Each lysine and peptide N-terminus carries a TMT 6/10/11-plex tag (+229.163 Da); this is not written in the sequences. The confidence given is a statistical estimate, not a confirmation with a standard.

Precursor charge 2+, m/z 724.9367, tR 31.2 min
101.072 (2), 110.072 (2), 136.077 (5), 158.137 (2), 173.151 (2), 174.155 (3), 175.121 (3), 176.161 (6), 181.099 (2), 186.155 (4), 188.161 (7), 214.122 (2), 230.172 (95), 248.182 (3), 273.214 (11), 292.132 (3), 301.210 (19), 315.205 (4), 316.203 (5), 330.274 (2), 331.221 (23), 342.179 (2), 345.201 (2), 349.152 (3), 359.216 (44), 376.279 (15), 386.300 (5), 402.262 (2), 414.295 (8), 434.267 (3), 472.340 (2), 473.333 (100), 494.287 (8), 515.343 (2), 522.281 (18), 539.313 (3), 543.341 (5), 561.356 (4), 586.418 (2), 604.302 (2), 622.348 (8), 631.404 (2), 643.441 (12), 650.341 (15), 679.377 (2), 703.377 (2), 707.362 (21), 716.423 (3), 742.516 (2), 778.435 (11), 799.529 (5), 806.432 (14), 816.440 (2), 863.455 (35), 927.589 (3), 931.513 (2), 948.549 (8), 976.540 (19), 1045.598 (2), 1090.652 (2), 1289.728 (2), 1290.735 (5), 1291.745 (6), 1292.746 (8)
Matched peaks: {"376.279": "y1 +K", "473.333": "y2 +P", "586.418": "y3 +I", "643.441": "y4 +G", "742.516": "y5 +V", "799.529": "y6 +G", "927.589": "y7 +Q", "1090.652": "y8 +Y", "359.216": "b1 +E", "522.281": "b2 +Y", "650.341": "b3 +Q", "707.362": "b4 +G", "806.432": "b5 +V", "863.455": "b6 +G", "976.540": "b7 +I", "331.221": "a1", "494.287": "a2", "622.348": "a3", "778.435": "a5", "948.549": "a7", "716.423": "parent-NH3(2+)", "214.122": "internal-GVG", "292.132": "internal-YQ", "342.179": "internal-QGVG", "349.152": "internal-YQG", "101.072": "Q immonium", "136.077": "Y immonium", "230.172": "whole tag"}
First choice: EYQGVGIPK [0.99]
Molecular formula: C61[13C]8H111N13[15N]2O18; Theoretical neutral mass: 1447.8441 Da; Matched intensity: 77%; Cleavages seen: 8 of 8; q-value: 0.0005; Precursor neutral mass: 1447.859 Da

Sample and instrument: The protein sample was treated with trypsin for digestion. Peptides were fragmented with HCD.